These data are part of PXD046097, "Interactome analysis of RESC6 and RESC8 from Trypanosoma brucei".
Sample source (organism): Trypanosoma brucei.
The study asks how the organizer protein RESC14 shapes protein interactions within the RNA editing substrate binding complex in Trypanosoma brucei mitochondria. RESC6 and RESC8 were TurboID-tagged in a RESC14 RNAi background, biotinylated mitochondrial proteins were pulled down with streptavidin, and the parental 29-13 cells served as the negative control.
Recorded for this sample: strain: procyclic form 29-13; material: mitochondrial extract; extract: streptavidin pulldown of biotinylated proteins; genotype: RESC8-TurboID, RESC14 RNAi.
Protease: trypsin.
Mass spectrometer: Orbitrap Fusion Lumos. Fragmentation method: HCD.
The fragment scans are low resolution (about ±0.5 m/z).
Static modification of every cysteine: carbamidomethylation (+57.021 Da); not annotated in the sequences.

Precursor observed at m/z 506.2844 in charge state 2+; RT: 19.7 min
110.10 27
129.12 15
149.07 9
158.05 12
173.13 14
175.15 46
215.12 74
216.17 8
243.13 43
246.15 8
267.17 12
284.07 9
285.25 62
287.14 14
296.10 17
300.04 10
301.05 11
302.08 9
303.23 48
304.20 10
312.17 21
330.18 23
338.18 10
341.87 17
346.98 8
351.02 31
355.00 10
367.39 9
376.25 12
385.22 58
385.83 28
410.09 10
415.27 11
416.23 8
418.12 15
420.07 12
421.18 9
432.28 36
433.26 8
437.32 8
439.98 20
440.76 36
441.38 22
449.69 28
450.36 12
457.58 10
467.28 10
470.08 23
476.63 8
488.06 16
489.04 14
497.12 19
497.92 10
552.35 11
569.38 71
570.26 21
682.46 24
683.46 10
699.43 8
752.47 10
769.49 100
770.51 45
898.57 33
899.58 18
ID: LESLHEKR
Posterior probability: 99%
Mods: none | Mass error: +3.3 ppm | Intensity explained: 59% | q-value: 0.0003 | Protein: Kinteoplast poly(A) polymerase complex 1 subunit (Tb11.01.7510, Q381K1) | Residues: 459-466 | Taxon: Trypanosoma brucei
Fragment ions:
110.10 27 <imm H>
129.12 15 <?>
149.07 9 <?>
158.05 12 <?>
173.13 14 <?>
175.15 46 <y1>
215.12 74 <a2>
216.17 8 <?>
243.13 43 <b2>
246.15 8 <?>
267.17 12 <?>
284.07 9 <?>
285.25 62 <y2-H2O or y4²⁺>
287.14 14 <?>
296.10 17 <?>
300.04 10 <?>
301.05 11 <?>
302.08 9 <?>
303.23 48 <y2>
304.20 10 <?>
312.17 21 <b3-H2O>
330.18 23 <b3>
338.18 10 <?>
341.87 17 <y5²⁺>
346.98 8 <?>
351.02 31 <?>
355.00 10 <?>
367.39 9 <?>
376.25 12 <?>
385.22 58 <y6²⁺>
385.83 28 <?>
410.09 10 <?>
415.27 11 <y3-NH3 or a4>
416.23 8 <?>
418.12 15 <?>
420.07 12 <?>
421.18 9 <?>
432.28 36 <y3>
433.26 8 <y3+i>
437.32 8 <?>
439.98 20 <?>
440.76 36 <?>
441.38 22 <?>
449.69 28 <?>
450.36 12 <?>
457.58 10 <?>
467.28 10 <?>
470.08 23 <?>
476.63 8 <?>
488.06 16 <?>
489.04 14 <?>
497.12 19 <?>
497.92 10 <?>
552.35 11 <y4-NH3 or a5>
569.38 71 <y4>
570.26 21 <y4+i>
682.46 24 <y5>
683.46 10 <y5+i>
699.43 8 <?>
752.47 10 <y6-NH3>
769.49 100 <y6>
770.51 45 <y6+i>
898.57 33 <y7>
899.58 18 <y7+i>